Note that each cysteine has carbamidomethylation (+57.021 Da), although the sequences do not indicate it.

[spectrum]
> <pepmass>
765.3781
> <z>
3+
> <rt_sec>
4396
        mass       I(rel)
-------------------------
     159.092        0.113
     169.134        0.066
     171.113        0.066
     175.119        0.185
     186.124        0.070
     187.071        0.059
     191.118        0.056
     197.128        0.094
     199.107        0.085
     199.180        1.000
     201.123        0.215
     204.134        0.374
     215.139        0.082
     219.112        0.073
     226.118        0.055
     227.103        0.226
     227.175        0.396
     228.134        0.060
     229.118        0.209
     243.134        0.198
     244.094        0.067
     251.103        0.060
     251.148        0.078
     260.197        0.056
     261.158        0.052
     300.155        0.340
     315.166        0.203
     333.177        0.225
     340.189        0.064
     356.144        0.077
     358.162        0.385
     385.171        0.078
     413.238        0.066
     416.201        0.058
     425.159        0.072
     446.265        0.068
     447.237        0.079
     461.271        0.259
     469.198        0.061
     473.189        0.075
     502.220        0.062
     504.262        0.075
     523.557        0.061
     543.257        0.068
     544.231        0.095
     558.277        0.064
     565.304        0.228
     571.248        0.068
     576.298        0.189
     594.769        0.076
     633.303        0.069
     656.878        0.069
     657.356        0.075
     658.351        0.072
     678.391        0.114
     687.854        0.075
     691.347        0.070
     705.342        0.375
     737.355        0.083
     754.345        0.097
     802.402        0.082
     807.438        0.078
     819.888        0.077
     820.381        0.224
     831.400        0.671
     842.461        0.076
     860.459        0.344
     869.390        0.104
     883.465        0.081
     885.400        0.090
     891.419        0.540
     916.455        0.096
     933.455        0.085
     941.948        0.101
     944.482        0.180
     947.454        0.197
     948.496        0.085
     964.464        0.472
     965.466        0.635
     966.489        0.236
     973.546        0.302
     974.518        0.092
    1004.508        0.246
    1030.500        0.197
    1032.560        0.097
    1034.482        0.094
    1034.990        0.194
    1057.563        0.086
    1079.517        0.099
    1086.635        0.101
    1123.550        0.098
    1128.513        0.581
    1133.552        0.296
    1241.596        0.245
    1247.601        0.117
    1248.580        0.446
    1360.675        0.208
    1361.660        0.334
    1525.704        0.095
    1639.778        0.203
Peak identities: 159.092 [immonium W], 186.124 [y2-H2O], 199.180 [a2], 204.134 [y2], 227.175 [b2], 300.155 [int. LAD], 315.166 [y3-H2O], 333.177 [y3], 358.162 [int. DLE], 413.238 [b4], 461.271 [y4], 473.189 [int. DLED], 576.298 [y5], 705.342 [y6], 754.345 [y12-NH3^2], 820.381 [y13^2], 891.419 [y7], 933.455 [b8], 1004.508 [y8], 1034.482 [y17^2], 1034.990 [y17^2+i], 1133.552 [y9], 1248.580 [y10], 1361.660 [y11]
Best match: ILADLEDYLN[+0.9840]ELWEDKEGK - almost certain, 98%
Mods: deamidation on N10 | Elemental formula: C103H156N22O37 | Calculated monoisotopic mass: 2293.1002 Da | Precursor mass error: +5.4 ppm | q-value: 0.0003 | Neutral mass: 2293.112 Da

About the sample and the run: The material is from Homo sapiens. Recorded for this sample: strain: HEK293T; material: cells; treatment: paclitaxel (mitotic arrest); time: mitosis; medium: DMEM with 10% fetal bovine serum; extract: anti-FLAG immunoprecipitation, in-gel digest. Enzyme: trypsin. The mass spectrometer used was Q Exactive HF, with HCD as the fragmentation method.